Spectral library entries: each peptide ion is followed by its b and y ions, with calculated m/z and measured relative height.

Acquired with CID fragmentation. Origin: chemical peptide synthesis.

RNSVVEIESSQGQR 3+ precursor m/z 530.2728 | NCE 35
175.119 ... 15 (y1)
229.130 ... 3 (b4++)
244.632 ... 3 (y4++)
278.664 ... 3 (b5++)
288.148 ... 5 (y5++)
303.178 ... 20 (y2)
331.664 ... 19 (y6++)
343.185 ... 19 (b6++)
358.183 ... 17 (b3)
360.199 ... 89 (y3)
396.186 ... 11 (y7++)
399.727 ... 45 (b7++)
452.728 ... 15 (y8++)
457.252 ... 13 (b4)
464.248 ... 84 (b8++)
488.258 ... 34 (y4)
507.764 ... 66 (b9++)
517.249 ... 3 (y9++)
551.280 ... 10 (b10++)
556.320 ... 23 (b5)
566.783 ... 2 (y10++)
575.290 ... 39 (y5)
615.310 ... 100 (b11++)
616.318 ... 14 (y11++)
643.820 ... 23 (b12++)
662.322 ... 81 (y6)
685.363 ... 62 (b6)
707.850 ... 71 (b13++)
791.364 ... 30 (y7)
798.447 ... 30 (b7)
904.448 ... 4 (y8)
927.489 ... 18 (b8)
1014.521 ... 4 (b9)

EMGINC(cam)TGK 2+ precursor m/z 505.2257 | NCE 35
204.134 ... 3 (y2)
233.110 ... 3 (y4++)
261.090 ... 2 (b2)
290.131 ... 2 (y5++)
305.182 ... 6 (y3)
318.112 ... 2 (b3)
346.673 ... 1 (y6++)
375.184 ... 13 (y7++)
431.196 ... 30 (b4)
440.704 ... 3 (y8++)
465.213 ... 43 (y4)
545.239 ... 1 (b5)
579.255 ... 100 (y5)
692.340 ... 5 (y6)
749.361 ... 21 (y7)
806.317 ... 2 (b7)
863.339 ... 5 (b8)

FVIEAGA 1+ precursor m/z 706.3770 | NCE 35
247.144 ... 8 (b2)
347.156 ... 11 (y4)
360.228 ... 7 (b3)
460.240 ... 25 (y5)
489.271 ... 30 (b4)
559.309 ... 3 (y6)
560.308 ... 100 (b5)
617.329 ... 58 (b6)

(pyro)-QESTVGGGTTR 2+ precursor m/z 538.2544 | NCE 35
175.119 ... 1 (y1)
276.167 ... 4 (y2)
377.214 ... 4 (y3)
418.217 ... 5 (y9++)
429.162 ... 9 (b4)
434.236 ... 8 (y4)
482.738 ... 3 (y10++)
491.257 ... 12 (y5)
528.230 ... 43 (b5)
548.279 ... 100 (y6)
585.251 ... 10 (b6)
642.273 ... 7 (b7)
647.347 ... 12 (y7)
699.294 ... 4 (b8)
748.395 ... 1 (y8)
800.342 ... 4 (b9)
901.390 ... 1 (b10)

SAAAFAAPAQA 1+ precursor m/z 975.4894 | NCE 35
386.203 ... 96 (y4)
448.219 ... 2 (b5)
457.241 ... 34 (y5)
519.256 ... 11 (b6)
528.278 ... 12 (y6)
590.293 ... 67 (b7)
675.346 ... 11 (y7)
687.346 ... 6 (b8)
746.383 ... 8 (y8)
758.383 ... 22 (b9)
817.420 ... 7 (y9)
886.442 ... 100 (b10)

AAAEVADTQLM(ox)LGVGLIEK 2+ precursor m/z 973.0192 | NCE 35
276.155 ... 3 (y2)
343.161 ... 6 (b4)
389.239 ... 20 (y3)
442.230 ... 15 (b5)
488.281 ... 2 (y9++)
502.324 ... 16 (y4)
513.267 ... 14 (b6)
544.823 ... 1 (y10++)
559.345 ... 100 (y5)
608.852 ... 11 (y11++)
628.294 ... 10 (b7)
658.413 ... 30 (y6)
659.376 ... 15 (y12++)
715.435 ... 90 (y7)
716.889 ... 5 (y13++)
729.341 ... 18 (b8)
752.408 ... 8 (y14++)
801.942 ... 38 (y15++)
828.519 ... 66 (y8)
857.400 ... 23 (b9)
866.464 ... 9 (y16++)
901.982 ... 13 (y17++)
937.501 ... 9 (y18++)
1088.638 ... 65 (y10)
1117.519 ... 33 (b11)
1216.697 ... 37 (y11)
1230.604 ... 87 (b12)
1287.625 ... 23 (b13)
1317.745 ... 44 (y12)
1386.693 ... 67 (b14)
1432.772 ... 72 (y13)
1443.715 ... 21 (b15)
1503.809 ... 47 (y14)
1556.799 ... 27 (b16)
1602.877 ... 6 (y15)
1669.883 ... 25 (b17)
1798.926 ... 15 (b18)